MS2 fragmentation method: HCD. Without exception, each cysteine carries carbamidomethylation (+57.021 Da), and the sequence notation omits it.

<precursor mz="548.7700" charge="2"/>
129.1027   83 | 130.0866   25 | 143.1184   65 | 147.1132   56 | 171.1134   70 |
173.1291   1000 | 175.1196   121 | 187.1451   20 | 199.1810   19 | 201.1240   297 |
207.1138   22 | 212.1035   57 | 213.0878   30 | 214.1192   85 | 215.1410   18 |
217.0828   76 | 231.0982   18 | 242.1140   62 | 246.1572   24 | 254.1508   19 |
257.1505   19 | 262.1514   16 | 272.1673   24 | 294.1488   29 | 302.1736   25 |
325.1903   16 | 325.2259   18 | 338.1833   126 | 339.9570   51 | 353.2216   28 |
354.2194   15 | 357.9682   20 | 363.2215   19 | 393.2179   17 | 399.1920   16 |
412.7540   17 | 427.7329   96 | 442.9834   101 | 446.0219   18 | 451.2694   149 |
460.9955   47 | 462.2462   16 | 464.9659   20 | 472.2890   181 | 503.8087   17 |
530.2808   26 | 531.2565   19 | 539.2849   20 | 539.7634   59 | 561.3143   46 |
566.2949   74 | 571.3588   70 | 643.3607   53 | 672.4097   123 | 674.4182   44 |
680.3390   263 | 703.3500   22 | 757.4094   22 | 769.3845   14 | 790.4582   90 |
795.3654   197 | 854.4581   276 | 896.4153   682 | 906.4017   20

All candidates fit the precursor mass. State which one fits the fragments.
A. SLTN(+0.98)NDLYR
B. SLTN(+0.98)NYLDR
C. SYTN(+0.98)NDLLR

It is A, SLTN(+0.98)NDLYR.

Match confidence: 0.99
Explained peaks: 175.1196 y1; 338.1833 y2; 451.2694 y3; 566.2949 y4; 680.3390 y5; 795.3654 y6; 896.4153 y7; 201.1240 b2; 302.1736 b3; 399.1920 b4-H2O; 173.1291 a2; 539.7634 prec-H2O^2; 187.1451 int(LT-CO); 215.1410 int(LT); 217.0828 int(TN(+0.98))